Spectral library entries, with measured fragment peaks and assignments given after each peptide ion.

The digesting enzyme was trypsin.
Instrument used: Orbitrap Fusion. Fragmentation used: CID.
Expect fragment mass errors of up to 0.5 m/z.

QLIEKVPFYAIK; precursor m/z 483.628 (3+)
169.2 / 52, 217.2 / 109
218.1 / 37, 224.2 / 28
245.1 / 97, 246.1 / 26
310.2 / 29, 333.7 / 338
338.3 / 379, 347.3 / 436 = b6-H2O++
348.2 / 33, 369.9 / 1000 = y6++
396.0 / 41, 403.4 / 91 = y10+++
411.6 / 35, 416.3 / 28
419.4 / 267 = y7++, 430.8 / 55
459.3 / 28, 466.1 / 66
467.2 / 76, 468.9 / 52
469.8 / 54, 471.9 / 82
473.0 / 75, 473.9 / 708
474.7 / 147, 477.6 / 108 = precursor-H2O+++
494.4 / 80 = y4, 509.5 / 44
515.4 / 53, 538.9 / 38
548.2 / 339 = y9++, 549.1 / 41
550.9 / 26, 574.4 / 34
586.6 / 30, 593.6 / 48
594.5 / 190 = b5-H2O, 595.6 / 179
596.5 / 55, 604.5 / 291 = y10++
605.5 / 43, 625.0 / 62
628.8 / 32, 641.4 / 60 = y5
642.6 / 63, 643.5 / 37
645.7 / 77, 652.1 / 31
675.5 / 179, 676.5 / 90
677.3 / 55, 693.5 / 72
694.4 / 166 = b6-NH3, 695.5 / 41 = b6-NH3 iso1
716.7 / 511, 717.6 / 59
721.4 / 320, 722.4 / 223
723.3 / 38, 738.4 / 621 = y6
739.4 / 236 = y6 iso1, 740.4 / 47
Reliability: near certain, 99%

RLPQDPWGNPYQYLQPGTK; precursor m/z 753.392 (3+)
402.3 / 588 = y4, 403.1 / 140 = y4 iso1
513.3 / 93 = y5-NH3, 530.3 / 113 = y5
533.1 / 209 = b9++, 581.2 / 70 = b10++
589.8 / 150, 598.1 / 740 = y10++
599.0 / 145, 607.5 / 67
610.3 / 187 = b5, 639.7 / 67
643.4 / 98 = y6, 644.5 / 65
654.6 / 99, 655.5 / 115
661.7 / 198, 662.9 / 385 = b11++
663.8 / 98, 686.7 / 76
700.5 / 72, 708.8 / 69
715.1 / 92, 716.5 / 70
717.7 / 72, 718.5 / 124
722.9 / 98, 727.0 / 398 = b12++
727.8 / 143, 728.8 / 129
730.8 / 72, 732.3 / 102
734.6 / 91, 735.6 / 122
736.6 / 80, 741.8 / 152
742.7 / 246, 743.4 / 84
744.2 / 74, 745.0 / 155
779.3 / 103, 806.5 / 214 = y7
807.6 / 136 = y7 iso1, 808.6 / 225 = b13++
809.6 / 78, 824.8 / 84
825.5 / 100, 843.6 / 152
865.1 / 236 = b14++, 866.1 / 80
899.9 / 84, 920.9 / 71
929.1 / 1000 = b15++, 929.9 / 428
930.6 / 83, 934.6 / 230 = y8
935.5 / 105 = y8 iso1, 972.2 / 104
991.8 / 89, 1016.5 / 80
1064.6 / 228 = b9, 1065.5 / 205
1066.5 / 79, 1194.7 / 105 = y10
Reliability: near certain, 99%

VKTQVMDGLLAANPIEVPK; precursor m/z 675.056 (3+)
244.2 / 410 = y2, 340.2 / 113
341.9 / 255 = y6++, 343.3 / 154 = y3
399.0 / 177 = y7++, 439.2 / 154
457.3 / 203 = b4, 470.0 / 135 = y9++
472.6 / 203, 520.5 / 112
526.6 / 244 = y10++, 529.5 / 381
530.4 / 155, 535.3 / 123
543.7 / 215 = b10++, 549.1 / 119
556.5 / 247 = b5, 565.0 / 277
570.5 / 108, 579.1 / 356 = b11++
601.1 / 136, 605.3 / 123
606.1 / 204, 614.6 / 445 = b12++
615.4 / 105, 622.0 / 133
636.4 / 97, 649.0 / 474
649.7 / 173, 653.3 / 150
654.2 / 281, 655.4 / 109
657.5 / 159, 660.4 / 231
662.2 / 116, 663.2 / 348
664.2 / 246, 666.6 / 109
682.5 / 529 = y6, 683.5 / 277 = y6 iso1
776.6 / 98 = b15++, 777.4 / 102
796.5 / 938 = y7, 797.5 / 583 = y7 iso1
798.5 / 141, 825.2 / 105
841.2 / 262 = b16++, 842.0 / 137
845.9 / 319, 846.8 / 284
850.4 / 102, 867.6 / 755 = y8
868.6 / 523 = y8 iso1, 869.5 / 125
881.4 / 289, 882.3 / 705
883.1 / 116, 890.8 / 1000 = b17++
891.7 / 389, 938.6 / 461 = y9
939.6 / 384, 972.6 / 212 = b9
973.5 / 159 = b9 iso1, 1085.7 / 143 = b10
Reliability: near certain, 99%

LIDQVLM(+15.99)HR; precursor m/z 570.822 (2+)
175.1 / 91 = y1, 199.2 / 130 = a2
227.2 / 133 = b2, 251.2 / 78
312.2 / 205 = y2, 342.2 / 82 = b3
343.2 / 90, 391.5 / 180
395.3 / 84, 396.6 / 103
400.4 / 139 = y6++, 426.0 / 150
433.7 / 189, 434.3 / 243
442.2 / 228 = y3-NH3 or a4, 449.3 / 81
456.0 / 163, 457.9 / 825 = y7++
459.1 / 430, 470.4 / 225 = b4
471.3 / 86 = b4 iso1, 483.6 / 121
493.3 / 111, 496.6 / 88
502.5 / 130, 506.2 / 89
508.3 / 429, 509.3 / 123
514.4 / 232 = y8++, 519.7 / 109
525.3 / 103, 526.1 / 79
538.8 / 1000, 539.4 / 635
541.4 / 104, 542.5 / 213
543.2 / 279, 545.6 / 84
549.3 / 120, 550.2 / 78
552.5 / 332, 553.4 / 229
555.5 / 119, 558.6 / 257
559.2 / 139, 560.0 / 172
561.1 / 156, 562.0 / 471 = precursor-H2O++
562.9 / 134, 635.2 / 83
639.1 / 428, 668.1 / 237
671.4 / 249 = y5, 672.4 / 91 = y5 iso1
677.3 / 449, 744.3 / 96
793.4 / 183, 794.4 / 82
799.4 / 129 = y6, 850.5 / 86
866.5 / 268, 867.5 / 220
914.5 / 436 = y7, 915.4 / 144 = y7 iso1
Reliability: near certain, 99%

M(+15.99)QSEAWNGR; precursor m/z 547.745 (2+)
232.1 / 68 = y2, 254.0 / 76
276.1 / 231 = b2, 346.2 / 307 = y3
347.2 / 87, 351.8 / 94
363.4 / 80, 414.2 / 137
416.7 / 91, 464.8 / 209
466.3 / 80, 474.4 / 108
479.8 / 266, 484.2 / 128
488.1 / 66, 490.5 / 103
491.3 / 79, 495.2 / 120
497.3 / 168, 498.3 / 154
505.6 / 165, 511.9 / 76
512.9 / 226, 515.1 / 139
515.8 / 290, 520.9 / 356
522.0 / 170, 522.7 / 76
526.2 / 81, 527.1 / 622
529.6 / 670, 530.3 / 722
531.2 / 369, 532.7 / 1000
533.5 / 262, 534.9 / 77
535.7 / 83, 536.6 / 155
538.2 / 605, 538.9 / 938 = precursor-H2O++
539.8 / 117, 591.4 / 138
598.1 / 101, 603.4 / 94 = y5
629.2 / 132, 640.0 / 153
647.2 / 168, 648.7 / 103
650.3 / 93, 656.5 / 70
660.4 / 305, 667.4 / 227
668.5 / 105, 692.3 / 72
694.0 / 95, 696.7 / 108
715.1 / 127, 728.1 / 131
749.2 / 84 = b6, 807.2 / 68
819.3 / 516 = y7, 820.5 / 143
825.3 / 72, 838.6 / 76
Reliability: near certain, 99%